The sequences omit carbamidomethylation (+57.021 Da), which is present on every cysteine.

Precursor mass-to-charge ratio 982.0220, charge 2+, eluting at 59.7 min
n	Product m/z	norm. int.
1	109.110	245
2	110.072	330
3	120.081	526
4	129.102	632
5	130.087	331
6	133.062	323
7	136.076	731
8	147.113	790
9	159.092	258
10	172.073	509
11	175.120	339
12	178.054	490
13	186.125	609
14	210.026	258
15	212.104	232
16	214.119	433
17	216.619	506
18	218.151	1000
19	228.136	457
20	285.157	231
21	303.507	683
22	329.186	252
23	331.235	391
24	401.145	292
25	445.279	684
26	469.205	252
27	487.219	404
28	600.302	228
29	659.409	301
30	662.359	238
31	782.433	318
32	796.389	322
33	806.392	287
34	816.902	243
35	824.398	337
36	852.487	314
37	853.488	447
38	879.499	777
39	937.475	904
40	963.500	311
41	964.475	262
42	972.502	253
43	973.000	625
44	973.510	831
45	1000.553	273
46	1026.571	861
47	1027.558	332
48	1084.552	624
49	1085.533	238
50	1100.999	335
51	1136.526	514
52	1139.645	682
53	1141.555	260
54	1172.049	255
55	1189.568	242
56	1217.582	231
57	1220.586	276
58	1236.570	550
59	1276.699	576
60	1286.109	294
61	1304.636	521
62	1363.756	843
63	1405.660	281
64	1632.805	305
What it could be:
1. GNIDSISHLFGYTINIAK	0.99
Formula: C89H139N23O27
Error: +4.3 ppm
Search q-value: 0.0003
Residues whose order the peaks leave open: G1-N2
Annotation: 147.113 y1+; 218.151 y2+; 331.235 y3+; 445.279 y4+; 659.409 y6+; 879.499 y8+; 1026.571 y9+; 1139.645 y10+; 1276.699 y11+; 1363.756 y12+; 782.433 y14++; 172.073 b2+; 285.157 b3+; 487.219 b5+; 600.302 b6+; 824.398 b8+; 937.475 b9+; 1084.552 b10+; 1141.555 b11+; 1304.636 b12+; 1405.660 b13+; 1632.805 b15+; 816.902 b15++; 129.102 y1-H2O+; 130.087 y1-NH3+; 469.205 b5-H2O+; 806.392 b8-H2O+; 973.000 p-H2O++; 973.510 p-NH3++; 228.136 int. NI; 329.186 int. TIN; 110.072 immonium H; 120.081 immonium F; 136.076 immonium Y

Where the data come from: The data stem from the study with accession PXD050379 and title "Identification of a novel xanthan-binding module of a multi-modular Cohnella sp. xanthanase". The biological material was derived from Cohnella sp. The sample: strain: 56 VKM B-36720; genome: JAZDQE000000000; material: culture supernatant (secretome); extract: in-gel tryptic digest. The digest was prepared with trypsin. The peptide ions were fragmented by HCD; the mass spectrometer was Q Exactive HF.